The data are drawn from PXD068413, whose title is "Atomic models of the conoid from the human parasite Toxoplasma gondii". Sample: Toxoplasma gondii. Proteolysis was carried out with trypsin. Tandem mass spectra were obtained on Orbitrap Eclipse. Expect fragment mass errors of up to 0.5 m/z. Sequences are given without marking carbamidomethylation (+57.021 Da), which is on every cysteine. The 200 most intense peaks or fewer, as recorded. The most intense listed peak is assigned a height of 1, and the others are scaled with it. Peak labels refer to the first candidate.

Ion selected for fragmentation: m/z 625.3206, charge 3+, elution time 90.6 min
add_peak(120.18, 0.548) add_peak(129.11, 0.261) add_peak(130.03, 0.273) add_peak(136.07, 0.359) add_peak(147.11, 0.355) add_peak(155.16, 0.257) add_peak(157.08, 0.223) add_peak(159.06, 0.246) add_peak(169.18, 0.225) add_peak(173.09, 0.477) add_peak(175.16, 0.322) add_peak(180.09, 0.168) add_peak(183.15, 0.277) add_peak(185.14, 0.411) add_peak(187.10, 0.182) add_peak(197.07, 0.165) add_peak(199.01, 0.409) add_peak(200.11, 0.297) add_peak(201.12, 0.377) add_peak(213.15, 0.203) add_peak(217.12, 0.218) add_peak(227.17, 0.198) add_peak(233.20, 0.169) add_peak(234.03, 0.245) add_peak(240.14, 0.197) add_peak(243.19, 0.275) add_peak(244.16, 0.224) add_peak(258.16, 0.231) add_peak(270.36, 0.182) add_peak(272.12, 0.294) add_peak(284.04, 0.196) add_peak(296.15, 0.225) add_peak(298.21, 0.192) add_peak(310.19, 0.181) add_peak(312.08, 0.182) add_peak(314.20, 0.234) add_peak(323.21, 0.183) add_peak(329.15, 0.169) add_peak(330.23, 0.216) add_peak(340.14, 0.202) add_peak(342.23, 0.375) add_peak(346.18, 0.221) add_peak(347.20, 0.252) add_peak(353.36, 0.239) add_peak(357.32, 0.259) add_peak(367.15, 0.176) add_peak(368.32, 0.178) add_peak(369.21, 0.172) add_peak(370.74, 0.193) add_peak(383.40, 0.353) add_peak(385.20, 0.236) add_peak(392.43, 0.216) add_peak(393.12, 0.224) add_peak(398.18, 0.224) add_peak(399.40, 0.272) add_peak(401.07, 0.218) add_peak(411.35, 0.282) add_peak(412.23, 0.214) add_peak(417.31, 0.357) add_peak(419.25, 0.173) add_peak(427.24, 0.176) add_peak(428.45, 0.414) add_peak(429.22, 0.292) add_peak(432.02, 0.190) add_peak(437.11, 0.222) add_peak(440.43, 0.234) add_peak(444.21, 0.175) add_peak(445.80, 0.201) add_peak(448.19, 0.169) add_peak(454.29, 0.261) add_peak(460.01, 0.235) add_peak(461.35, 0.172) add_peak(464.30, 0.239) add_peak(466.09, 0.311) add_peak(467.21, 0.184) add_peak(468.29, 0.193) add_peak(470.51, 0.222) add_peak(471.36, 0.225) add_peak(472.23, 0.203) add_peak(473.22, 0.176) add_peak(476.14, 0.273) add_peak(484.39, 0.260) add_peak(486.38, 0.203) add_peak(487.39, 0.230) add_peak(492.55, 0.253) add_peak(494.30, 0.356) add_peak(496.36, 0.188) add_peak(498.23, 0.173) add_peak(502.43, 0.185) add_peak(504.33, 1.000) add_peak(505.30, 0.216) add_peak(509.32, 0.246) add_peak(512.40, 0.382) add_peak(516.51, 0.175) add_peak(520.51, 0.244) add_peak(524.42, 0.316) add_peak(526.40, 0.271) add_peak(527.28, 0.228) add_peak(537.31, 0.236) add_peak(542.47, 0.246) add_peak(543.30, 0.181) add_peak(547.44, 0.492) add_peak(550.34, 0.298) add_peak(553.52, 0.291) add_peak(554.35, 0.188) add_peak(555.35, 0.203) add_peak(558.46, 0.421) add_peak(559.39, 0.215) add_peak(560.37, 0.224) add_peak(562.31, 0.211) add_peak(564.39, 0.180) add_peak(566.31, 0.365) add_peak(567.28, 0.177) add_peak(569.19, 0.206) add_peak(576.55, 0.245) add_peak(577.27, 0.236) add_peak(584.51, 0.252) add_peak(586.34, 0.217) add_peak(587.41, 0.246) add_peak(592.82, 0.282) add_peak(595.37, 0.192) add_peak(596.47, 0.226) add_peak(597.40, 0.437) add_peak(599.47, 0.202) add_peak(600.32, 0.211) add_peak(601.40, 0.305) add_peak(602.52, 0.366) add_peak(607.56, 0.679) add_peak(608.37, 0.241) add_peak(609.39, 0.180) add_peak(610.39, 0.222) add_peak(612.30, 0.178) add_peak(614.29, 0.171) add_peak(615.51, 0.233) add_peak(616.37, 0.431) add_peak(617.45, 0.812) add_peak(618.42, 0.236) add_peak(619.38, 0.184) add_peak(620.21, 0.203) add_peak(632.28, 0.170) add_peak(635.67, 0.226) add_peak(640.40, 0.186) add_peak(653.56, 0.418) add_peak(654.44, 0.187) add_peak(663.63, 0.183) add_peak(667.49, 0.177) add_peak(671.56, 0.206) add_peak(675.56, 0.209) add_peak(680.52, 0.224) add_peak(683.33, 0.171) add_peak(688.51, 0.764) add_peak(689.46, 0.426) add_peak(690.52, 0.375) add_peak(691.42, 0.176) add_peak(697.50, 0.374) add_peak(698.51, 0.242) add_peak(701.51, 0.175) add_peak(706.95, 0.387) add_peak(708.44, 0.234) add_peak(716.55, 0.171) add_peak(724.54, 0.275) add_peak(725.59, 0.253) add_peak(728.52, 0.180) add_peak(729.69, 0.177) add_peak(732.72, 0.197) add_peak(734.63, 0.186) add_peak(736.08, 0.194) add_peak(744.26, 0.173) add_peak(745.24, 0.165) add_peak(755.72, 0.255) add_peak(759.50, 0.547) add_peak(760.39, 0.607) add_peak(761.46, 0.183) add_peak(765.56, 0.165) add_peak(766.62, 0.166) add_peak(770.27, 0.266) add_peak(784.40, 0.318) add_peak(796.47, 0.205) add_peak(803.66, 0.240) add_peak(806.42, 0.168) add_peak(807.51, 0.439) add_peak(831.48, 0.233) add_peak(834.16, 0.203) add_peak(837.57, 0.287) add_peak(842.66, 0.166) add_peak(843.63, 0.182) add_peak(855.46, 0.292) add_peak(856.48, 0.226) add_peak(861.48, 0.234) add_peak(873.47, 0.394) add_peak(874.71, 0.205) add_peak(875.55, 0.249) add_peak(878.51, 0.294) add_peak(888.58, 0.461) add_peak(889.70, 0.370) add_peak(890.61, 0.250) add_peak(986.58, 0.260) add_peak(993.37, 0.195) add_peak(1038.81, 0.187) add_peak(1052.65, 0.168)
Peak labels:
m/z 147.11: y1+ +K
m/z 346.18: y3+ +AQ
m/z 417.31: y4+ +A
m/z 504.33: y5+ +S
m/z 617.45: y6+ +L
m/z 688.51: y7+ +A
m/z 759.50: y8+ +A
m/z 888.58: y9+ +E
m/z 701.51: y14++
m/z 837.57: y17++ +ANS
m/z 201.12: b2+ +EA
m/z 272.12: b3+ +A
m/z 873.47: b9+
m/z 986.58: b10+ +L
m/z 558.46: b11++ +E
m/z 183.15: b2-H2O+
m/z 784.40: b8-H2O+
m/z 428.45: b9-H2O++
m/z 173.09: a2+
m/z 505.30: y5+ isotope
m/z 618.42: y6+ isotope
m/z 689.46: y7+ isotope
Candidate: EAANSEISALEAALSAAQK
Confidence: almost certain
Calculated monoisotopic mass: 1872.9429 Da; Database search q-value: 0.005